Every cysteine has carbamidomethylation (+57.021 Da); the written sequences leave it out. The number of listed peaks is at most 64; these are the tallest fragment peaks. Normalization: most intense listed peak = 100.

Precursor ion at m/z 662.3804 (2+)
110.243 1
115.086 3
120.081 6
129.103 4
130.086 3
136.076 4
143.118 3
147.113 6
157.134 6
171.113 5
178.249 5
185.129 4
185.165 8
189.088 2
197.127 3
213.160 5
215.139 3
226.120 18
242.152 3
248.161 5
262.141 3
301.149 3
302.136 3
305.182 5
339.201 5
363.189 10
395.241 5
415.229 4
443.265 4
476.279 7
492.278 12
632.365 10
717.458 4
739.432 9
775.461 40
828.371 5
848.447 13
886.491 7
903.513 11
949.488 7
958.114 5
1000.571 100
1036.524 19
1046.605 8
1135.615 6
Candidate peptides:
1. [Gln->pyro-Glu]-QIVPQITEALTK (prob. 0.90)
Mods: cyclisation to pyroglutamate on the N-terminus | Calculated monoisotopic mass: 1322.7446 Da | Precursor error: +1.3 ppm | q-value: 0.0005 | Protein: Probable manganese-dependent inorganic pyrophosphatase (ppaC, P65752) | Residues: 298-309 | Species: Staphylococcus aureus | Neutral mass: 1322.746 Da | Order not fixed by the main ion series: Q1-V3, I6-L10
Labelled peaks: 147.113 = y1 +K | 248.161 = y2 +T | 775.461 = y7 | 903.513 = y8 +Q | 1000.571 = y9 +P | 129.103 = y1-H2O | 130.086 = y1-NH3 | 886.491 = y8-NH3 | 492.278 = y9-NH3(2+) | 197.127 = a2 | 157.134 = AL-CO internal | 185.129 = AL internal | 185.165 = IV-CO internal | 213.160 = IV internal | 215.139 = IT internal | 226.120 = PQ internal | 242.152 = QI internal | 302.136 = TEA internal | 339.201 = PQI internal

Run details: In terms of species, the sample is from Staphylococcus aureus. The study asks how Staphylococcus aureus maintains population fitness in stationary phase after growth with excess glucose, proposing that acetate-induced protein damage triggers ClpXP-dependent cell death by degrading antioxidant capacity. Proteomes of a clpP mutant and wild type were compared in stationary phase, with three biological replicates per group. enzyme=trypsin. The peptides were measured on Orbitrap Fusion Lumos.